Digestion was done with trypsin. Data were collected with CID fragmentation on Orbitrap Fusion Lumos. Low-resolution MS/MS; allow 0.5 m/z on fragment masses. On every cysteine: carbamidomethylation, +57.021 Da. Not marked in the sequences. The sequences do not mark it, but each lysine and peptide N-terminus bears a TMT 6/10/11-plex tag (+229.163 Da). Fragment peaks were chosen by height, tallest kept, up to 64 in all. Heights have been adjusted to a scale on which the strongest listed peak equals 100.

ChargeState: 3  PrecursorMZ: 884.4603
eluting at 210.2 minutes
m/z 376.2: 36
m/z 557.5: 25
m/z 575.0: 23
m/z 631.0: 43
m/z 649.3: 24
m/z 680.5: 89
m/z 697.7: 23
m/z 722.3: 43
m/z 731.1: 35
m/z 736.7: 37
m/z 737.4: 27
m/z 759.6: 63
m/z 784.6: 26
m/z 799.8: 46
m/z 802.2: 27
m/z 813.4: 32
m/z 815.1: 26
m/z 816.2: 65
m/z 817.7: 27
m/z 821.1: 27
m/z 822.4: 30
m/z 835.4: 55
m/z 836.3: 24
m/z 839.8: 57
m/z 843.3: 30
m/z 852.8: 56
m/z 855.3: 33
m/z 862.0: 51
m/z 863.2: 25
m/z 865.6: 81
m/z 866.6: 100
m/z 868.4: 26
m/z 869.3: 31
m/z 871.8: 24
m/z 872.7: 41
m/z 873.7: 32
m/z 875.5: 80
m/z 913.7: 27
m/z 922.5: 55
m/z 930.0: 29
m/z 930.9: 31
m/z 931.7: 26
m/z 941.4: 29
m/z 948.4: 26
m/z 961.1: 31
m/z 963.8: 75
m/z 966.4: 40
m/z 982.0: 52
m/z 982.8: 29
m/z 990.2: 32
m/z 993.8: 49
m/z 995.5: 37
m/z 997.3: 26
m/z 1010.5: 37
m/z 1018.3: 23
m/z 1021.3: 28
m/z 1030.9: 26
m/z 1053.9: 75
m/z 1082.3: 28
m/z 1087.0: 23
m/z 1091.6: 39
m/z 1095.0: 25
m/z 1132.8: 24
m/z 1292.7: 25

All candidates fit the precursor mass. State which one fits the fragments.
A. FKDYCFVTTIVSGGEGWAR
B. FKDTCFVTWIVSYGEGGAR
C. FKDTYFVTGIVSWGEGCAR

Answer: C
Matched b and y ion counts: 2 for A, 4 for B and 14 for C.

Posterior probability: 0.99
Explained peaks: y6 649.3, y7 835.4, y8 922.5, y9 1021.3, y12 1292.7, b5++ 557.5, b6++ 631.0, b7++ 680.5, b8++ 731.1, b9++ 759.6, b10++ 816.2, b11++ 865.6, b14++ 1030.9, b15++ 1095.0, y7 iso1 836.3